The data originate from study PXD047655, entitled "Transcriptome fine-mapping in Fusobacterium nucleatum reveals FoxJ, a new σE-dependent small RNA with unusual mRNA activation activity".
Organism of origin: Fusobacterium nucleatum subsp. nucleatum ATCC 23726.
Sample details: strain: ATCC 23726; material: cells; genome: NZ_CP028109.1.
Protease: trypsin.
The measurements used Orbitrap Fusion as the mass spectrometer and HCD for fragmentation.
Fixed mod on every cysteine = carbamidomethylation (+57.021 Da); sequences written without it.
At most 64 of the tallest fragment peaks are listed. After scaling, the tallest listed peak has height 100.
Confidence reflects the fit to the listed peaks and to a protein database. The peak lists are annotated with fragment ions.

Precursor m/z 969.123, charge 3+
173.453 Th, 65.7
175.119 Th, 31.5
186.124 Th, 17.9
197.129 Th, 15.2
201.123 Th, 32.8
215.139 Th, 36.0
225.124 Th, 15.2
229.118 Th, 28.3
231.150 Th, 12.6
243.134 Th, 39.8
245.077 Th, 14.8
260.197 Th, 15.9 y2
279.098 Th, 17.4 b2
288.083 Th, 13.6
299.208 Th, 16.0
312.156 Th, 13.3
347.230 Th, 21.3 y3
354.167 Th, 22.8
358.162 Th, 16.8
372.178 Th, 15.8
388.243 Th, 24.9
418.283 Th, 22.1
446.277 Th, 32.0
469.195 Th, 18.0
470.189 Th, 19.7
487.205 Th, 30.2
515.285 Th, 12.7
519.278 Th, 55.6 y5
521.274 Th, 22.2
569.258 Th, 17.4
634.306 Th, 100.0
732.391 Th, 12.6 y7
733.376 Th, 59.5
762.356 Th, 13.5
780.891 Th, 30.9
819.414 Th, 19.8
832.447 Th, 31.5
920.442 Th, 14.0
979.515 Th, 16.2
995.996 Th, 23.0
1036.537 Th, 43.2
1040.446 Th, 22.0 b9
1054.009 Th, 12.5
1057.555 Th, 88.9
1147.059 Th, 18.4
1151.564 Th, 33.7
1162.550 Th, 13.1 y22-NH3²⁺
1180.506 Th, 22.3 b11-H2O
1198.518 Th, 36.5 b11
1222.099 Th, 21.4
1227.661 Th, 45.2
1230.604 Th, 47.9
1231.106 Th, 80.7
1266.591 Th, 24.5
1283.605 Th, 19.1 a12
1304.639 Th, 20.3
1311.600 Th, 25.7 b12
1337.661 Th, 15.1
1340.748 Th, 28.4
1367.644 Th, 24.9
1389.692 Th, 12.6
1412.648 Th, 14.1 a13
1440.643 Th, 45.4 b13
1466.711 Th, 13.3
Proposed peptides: {"YDSAQGRFDGTIEVTDDGFVVNGDSIK": "fairly confident"}
Calculated mass: 2904.3414 Da
Explained intensity: 18%
Bond coverage: 9 of 26
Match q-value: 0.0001
Species: Fusobacterium nucleatum
Precursor neutral mass: 2904.347 Da
Order not fixed by the main ion series: Y1-D2, S3-D9, G10-T11, V14-V20, V21-N22, G23-D24, I26-K27